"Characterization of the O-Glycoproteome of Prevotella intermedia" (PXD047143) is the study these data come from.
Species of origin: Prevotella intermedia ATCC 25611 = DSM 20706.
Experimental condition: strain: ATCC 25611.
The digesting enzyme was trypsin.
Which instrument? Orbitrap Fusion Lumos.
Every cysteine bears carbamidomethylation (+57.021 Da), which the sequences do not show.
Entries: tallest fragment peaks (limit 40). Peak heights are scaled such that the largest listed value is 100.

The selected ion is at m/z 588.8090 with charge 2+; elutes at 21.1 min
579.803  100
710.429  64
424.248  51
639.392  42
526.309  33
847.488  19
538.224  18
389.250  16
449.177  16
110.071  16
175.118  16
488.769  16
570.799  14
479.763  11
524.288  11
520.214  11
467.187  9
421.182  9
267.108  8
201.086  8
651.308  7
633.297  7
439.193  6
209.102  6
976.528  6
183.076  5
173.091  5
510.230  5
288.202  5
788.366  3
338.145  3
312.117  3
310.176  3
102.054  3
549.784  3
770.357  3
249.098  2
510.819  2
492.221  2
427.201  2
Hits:
#1 EAEHALHTLR [0.99]
Elemental formula: C50H81N17O16
Theoretical neutral mass: 1175.6047 Da
Mass error: -1.1 ppm
Matched intensity: 94%
Bond coverage: 9 of 9
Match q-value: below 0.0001
Measured neutral mass: 1175.603 Da
Stretches of unproven order: none
Ions assigned: 102.05 a1; 110.07 imm. H; 173.09 a2; 175.12 y1; 183.08 b2-H2O; 201.09 b2; 209.10 internal HA; 249.10 internal EH-H2O; 267.11 internal EH; 288.20 y2; 312.12 b3-H2O; 338.15 internal AEH; 389.25 y3; 424.25 y7^2+; 439.19 a4; 449.18 b4-H2O; 467.19 b4; 479.76 y8-H2O^2+; 488.77 y8^2+; 510.23 a5; 520.21 b5-H2O; 524.29 y9^2+; 526.31 y4; 538.22 b5; 579.80 parent-H2O^2+; 633.30 b6-H2O; 639.39 y5; 651.31 b6; 710.43 y6; 770.36 b7-H2O; 788.37 b7; 847.49 y7; 976.53 y8